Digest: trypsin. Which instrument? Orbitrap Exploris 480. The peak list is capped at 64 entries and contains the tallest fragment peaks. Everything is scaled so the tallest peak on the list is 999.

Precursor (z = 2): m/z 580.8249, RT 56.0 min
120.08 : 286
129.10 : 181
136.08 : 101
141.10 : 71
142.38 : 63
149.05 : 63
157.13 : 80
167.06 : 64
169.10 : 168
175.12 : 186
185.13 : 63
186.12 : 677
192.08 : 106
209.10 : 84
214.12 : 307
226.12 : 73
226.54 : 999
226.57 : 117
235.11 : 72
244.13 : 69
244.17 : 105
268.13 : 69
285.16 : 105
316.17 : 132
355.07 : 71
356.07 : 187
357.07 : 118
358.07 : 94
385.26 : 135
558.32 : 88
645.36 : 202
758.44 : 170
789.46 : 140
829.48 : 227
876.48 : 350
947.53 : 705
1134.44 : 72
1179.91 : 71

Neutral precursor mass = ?
Using (m/z − 1.00728) × 2, the mass is 1159.635 Da.

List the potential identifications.
NVASGFTVPIR
Certainty: high, 99%
Close rivals: none close

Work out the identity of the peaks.
120.08 imm F, 175.12 y1, 186.12 a2, 214.12 b2, 268.13 b3-17, 285.16 b3, 385.26 y3, 789.46 y7, 876.48 y8, 947.53 y9

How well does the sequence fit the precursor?
Against the calculated m/z of 580.8248, the error is +0.2 ppm.

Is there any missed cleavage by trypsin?
None.

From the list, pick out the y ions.
y1, y3, y7, y8 and y9.

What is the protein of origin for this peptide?
C-1-tetrahydrofolate synthase, cytoplasmic (DAEQUDRAFT_750497, A0A165QZ49, Daedalea quercina), residues 914 to 924; the same sequence is also encoded elsewhere (other genes: 1).